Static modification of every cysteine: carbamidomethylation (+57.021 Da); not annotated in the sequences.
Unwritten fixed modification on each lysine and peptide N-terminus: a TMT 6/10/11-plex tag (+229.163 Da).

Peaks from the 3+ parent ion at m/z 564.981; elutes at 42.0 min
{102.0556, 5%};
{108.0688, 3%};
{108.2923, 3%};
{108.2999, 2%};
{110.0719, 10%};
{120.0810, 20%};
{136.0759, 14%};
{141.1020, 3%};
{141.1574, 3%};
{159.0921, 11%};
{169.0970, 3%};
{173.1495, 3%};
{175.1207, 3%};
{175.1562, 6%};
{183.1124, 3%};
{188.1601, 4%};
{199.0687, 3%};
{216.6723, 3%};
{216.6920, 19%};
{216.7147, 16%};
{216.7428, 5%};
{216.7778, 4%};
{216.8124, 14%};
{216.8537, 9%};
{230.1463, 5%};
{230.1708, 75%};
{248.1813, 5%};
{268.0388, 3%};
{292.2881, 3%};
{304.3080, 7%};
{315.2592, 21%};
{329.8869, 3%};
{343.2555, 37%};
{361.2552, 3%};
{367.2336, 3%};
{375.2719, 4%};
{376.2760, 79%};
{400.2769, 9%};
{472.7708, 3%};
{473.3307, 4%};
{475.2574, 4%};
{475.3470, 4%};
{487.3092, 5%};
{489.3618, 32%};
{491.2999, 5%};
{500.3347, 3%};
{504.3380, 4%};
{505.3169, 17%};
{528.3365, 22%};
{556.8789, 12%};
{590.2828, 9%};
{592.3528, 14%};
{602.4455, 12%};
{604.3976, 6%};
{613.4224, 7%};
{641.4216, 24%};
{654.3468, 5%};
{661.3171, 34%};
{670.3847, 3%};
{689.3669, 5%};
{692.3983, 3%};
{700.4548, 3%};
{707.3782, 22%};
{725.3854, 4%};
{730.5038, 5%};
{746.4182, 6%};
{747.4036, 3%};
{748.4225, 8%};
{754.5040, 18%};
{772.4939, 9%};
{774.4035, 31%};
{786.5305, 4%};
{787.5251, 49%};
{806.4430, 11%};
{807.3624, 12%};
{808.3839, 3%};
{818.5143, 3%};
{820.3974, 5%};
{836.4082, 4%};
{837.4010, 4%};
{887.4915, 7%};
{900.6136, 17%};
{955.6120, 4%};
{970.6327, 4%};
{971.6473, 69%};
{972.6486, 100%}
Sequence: NMDAIIVDSEK - 99%
Mods: only the fixed ones; Chemical formula: C67[13C]8H127N15[15N]2O24S; Theoretical neutral mass: 1691.9170 Da; Cleavages seen: 9 of 10; Measured neutral mass: 1691.921 Da; Stretches of unproven order: N1-M2
Fragment ions:
* 102.06 = imm(E)
* 230.17 = cleaved tag
* 376.28 = y1
* 475.26 = b2
* 487.31 = y2-H2O
* 505.32 = y2
* 590.28 = b3
* 592.35 = y3
* 661.32 = b4
* 689.37 = y4-H2O
* 707.38 = y4
* 774.40 = b5
* 806.44 = y5
* 887.49 = b6

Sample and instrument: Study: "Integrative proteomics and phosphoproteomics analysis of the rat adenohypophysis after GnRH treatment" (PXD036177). Species: Rattus norvegicus. The sample: material: adenohypophysis; multiplexed conditions: negative control and GnRH (gonadorelin) treated. Peptides were produced with trypsin as the protease. MS instrument: Q Exactive HF | fragmentation: HCD.